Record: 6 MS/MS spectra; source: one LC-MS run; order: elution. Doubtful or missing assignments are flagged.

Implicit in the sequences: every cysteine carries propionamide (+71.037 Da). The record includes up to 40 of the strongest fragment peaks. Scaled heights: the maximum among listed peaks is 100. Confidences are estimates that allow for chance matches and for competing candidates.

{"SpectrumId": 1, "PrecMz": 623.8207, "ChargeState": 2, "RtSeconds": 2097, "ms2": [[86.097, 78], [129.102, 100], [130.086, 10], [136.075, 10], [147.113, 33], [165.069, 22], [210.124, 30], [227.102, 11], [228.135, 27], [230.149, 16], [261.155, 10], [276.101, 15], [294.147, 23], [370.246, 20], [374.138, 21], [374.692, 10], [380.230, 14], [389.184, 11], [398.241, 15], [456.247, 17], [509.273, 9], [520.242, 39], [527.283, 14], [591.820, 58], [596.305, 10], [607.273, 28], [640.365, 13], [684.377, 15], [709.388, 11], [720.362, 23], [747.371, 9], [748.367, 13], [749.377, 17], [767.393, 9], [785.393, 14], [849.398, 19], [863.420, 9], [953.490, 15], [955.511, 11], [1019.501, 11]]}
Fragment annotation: 147.11 y1 +K, 294.15 y2 +M[Oxidation], 520.24 y4 +PE, 607.27 y5 +S, 720.36 y6 +L, 849.40 y7 +E, 1019.50 y9 +GL, 228.14 b2 +[Formyl]-KA, 398.24 b4 +GL, 527.28 b5 +E, 640.37 b6 +L, 953.49 b9 +SPE, 130.09 y1-NH3, 230.15 y2-CH4SO, 456.25 y4-CH4SO, 955.51 y9-CH4SO, 210.12 b2-H2O, 380.23 b4-H2O, 509.27 b5-H2O, 709.39 b7-H2O, 129.10 a1, 370.25 a4, 591.82 precursor-CH4SO^2, 227.10 int. PE, 374.14 int. PEM[Oxidation], 86.10 Imm-L/I
First choice: [Formyl]-KAGLELSPEM[Oxidation]K
Chance of being right: 75%
Next best: other 25%

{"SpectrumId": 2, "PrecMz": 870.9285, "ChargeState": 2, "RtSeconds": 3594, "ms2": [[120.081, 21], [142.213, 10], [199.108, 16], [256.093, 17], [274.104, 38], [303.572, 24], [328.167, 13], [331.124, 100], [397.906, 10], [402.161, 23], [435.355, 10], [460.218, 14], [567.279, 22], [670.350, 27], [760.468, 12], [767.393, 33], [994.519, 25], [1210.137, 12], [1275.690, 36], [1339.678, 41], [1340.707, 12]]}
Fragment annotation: 567.28 y5, 767.39 y7 +TV, 994.52 y9 +NI, 1339.68 y12 +PTF, 670.35 y12^2, 274.10 b3 +[Formyl]-STG, 331.12 b4 +G, 402.16 b5 +A, 1275.69 y12-CH4SO, 256.09 b3-H2O, 199.11 int. PT, 460.22 int. PTFN, 120.08 Imm-F
First choice: [Formyl]-STGGAPTFNITVTM[Oxidation]TAK
Chance of being right: 40%
Next best: other 60%

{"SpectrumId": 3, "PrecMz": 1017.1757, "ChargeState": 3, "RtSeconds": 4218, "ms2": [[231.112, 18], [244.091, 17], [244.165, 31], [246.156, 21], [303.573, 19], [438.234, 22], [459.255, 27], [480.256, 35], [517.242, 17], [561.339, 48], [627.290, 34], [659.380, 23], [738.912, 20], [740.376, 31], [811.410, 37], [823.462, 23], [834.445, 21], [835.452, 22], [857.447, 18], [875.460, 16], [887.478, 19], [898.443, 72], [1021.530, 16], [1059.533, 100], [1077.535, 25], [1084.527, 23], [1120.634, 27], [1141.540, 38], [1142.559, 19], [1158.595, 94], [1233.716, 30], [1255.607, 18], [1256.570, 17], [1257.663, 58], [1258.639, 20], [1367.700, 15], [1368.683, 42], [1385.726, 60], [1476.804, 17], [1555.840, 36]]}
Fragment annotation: 246.16 y2 +AR, 480.26 y4 +YA, 627.29 y5 +M[Oxidation], 740.38 y6 +L, 811.41 y7 +A, 898.44 y8 +S, 1084.53 y9 +W, 1141.54 y10 +G, 823.46 b8, 1120.63 b11 +PSL, 1233.72 b12 +L, 1476.80 b14 +NE, 738.91 b14^2, 834.45 y8-CH4SO, 835.45 y8-CH4SO 13C
First choice: LTAILSHSPSLLNETSENGWSALM[Oxidation]YAAR with an M+1 precursor
Chance of being right: 55%
Next best: LTAILSHSPSLLNETSEN[Deamidated]GWSALM[Oxidation]YAAR 30%
Either deamidation, or the instrument picked a heavier isotope.
Protein: NAD-capped RNA hydrolase NUDT12 (NUDT12, A0AAF6ZDK8)
Protein's organism: Bos taurus

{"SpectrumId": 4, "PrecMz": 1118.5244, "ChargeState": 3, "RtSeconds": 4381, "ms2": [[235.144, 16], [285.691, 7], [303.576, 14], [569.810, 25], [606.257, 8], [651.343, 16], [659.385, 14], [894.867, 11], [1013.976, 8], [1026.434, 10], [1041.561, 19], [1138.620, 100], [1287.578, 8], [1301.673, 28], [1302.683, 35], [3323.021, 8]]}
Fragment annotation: 659.39 y6, 1041.56 y10, 1138.62 y11 +P, 569.81 y11^2, 1301.67 y12 +Y, 651.34 y12^2, 235.14 a2, 1302.68 y12 13C
First choice: YVGFDSWDKYQM[Oxidation]GDQNVYPGPIDNSGLLR with an M+3 precursor
Chance of being right: 45%
Next best: YVGFDSW[Oxidation]DKYQMGDQNVYPGPIDNSGLLR with an M+3 precursor 10%; other 45%
Localization is not certain.

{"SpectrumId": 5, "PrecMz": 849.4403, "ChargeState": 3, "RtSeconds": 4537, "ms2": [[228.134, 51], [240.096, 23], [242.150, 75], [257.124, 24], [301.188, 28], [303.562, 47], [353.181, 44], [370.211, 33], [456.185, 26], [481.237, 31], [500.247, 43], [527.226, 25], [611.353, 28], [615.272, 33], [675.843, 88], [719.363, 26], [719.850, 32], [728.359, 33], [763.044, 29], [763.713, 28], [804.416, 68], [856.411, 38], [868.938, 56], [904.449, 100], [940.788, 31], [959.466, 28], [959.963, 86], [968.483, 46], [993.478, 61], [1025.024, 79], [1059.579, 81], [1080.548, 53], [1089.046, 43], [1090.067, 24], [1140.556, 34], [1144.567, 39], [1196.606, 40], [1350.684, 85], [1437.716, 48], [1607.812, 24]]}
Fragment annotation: 500.25 y4, 615.27 y5 +D, 728.36 y6 +L, 856.41 y7 +Q, 993.48 y8 +H, 1140.56 y9 +F, 1350.68 y11 +PL, 675.84 y11^2, 1437.72 y12 +S, 719.36 y12^2, 1607.81 y14 +GL, 804.42 y14^2, 868.94 y15^2 +E, 904.45 y16^2 +A, 968.48 y17^2 +Q, 1025.02 y18^2 +L, 1089.05 y19^2 +Q, 242.15 b3 +AAV, 370.21 b4 +Q, 611.35 b6 +QL, 1196.61 b12, 959.47 y17-H2O^2, 959.96 y17-NH3^2, 1080.55 y19-NH3^2, 1144.57 y20-NH3^2, 353.18 b4-NH3, 481.24 b5-NH3, 228.13 int. VQ, 257.12 int. QQ
First choice: AAVQQLQAEGLSPLFHQLDID[Dehydrated]DR
Chance of being right: 45%
Next best: AAVQQLQAEGLSPLFHQLDIDD[Dehydrated]R 45%; other 10%
Localization is not certain.
Protein: Carbonyl reductase [NADPH] 1 (CBR1, Q3SZD7)
Protein's organism: Bos taurus

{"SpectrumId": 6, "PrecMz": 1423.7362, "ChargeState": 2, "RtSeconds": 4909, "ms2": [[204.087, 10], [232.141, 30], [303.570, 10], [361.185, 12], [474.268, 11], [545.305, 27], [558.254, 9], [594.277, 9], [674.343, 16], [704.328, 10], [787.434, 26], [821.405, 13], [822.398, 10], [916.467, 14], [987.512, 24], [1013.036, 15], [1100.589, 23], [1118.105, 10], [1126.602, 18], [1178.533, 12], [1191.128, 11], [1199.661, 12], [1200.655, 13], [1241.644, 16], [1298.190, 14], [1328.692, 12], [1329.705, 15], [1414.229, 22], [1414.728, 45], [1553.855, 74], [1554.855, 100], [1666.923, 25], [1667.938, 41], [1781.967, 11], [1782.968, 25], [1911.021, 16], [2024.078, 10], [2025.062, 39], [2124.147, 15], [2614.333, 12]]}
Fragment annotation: 232.14 y2 +GR, 361.19 y3 +E, 474.27 y4 +L, 545.31 y5 +A, 674.34 y6 +E, 787.43 y7 +L, 916.47 y8 +E, 987.51 y9 +A, 1100.59 y10 +L, 1199.66 y11 +V, 1328.69 y12 +E, 1553.86 y14 +PK, 1666.92 y15 +L, 1781.97 y16 +D, 1911.02 y17 +Q[Deamidated], 2025.06 y18 +N, 1013.04 y18^2, 2124.15 y19 +V, 1126.60 y20^2 +Q, 1191.13 y21^2 +E, 1241.64 y22^2 +T, 1298.19 y23^2 +L, 594.28 b5, 821.41 b7 +QV, 2614.33 b23, 704.33 b6-H2O, 1414.23 precursor-H2O^2, 1414.73 precursor-NH3^2, 1200.66 y11 13C, 1329.71 y12 13C, 1554.86 y14 13C, 1667.94 y15 13C, 1782.97 y16 13C
First choice: SYLTEQVNQ[Deamidated]DLPKEVLAELEALEGR with an M+1 precursor
Chance of being right: 65%
Next best: SYLTEQVN[Deamidated]QDLPKEVLAELEALEGR with an M+1 precursor 25%; other 10%

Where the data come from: Sample origin: Bos taurus. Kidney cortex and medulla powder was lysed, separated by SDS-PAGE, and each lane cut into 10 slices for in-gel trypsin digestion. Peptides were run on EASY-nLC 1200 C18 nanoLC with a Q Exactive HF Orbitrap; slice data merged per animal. The sample: strain: German Holstein; material: kidney cortex and medulla; medium: total mixed ration, 15% crude protein. Peptides were generated by digestion with trypsin. Acquisition instrument: Q Exactive HF.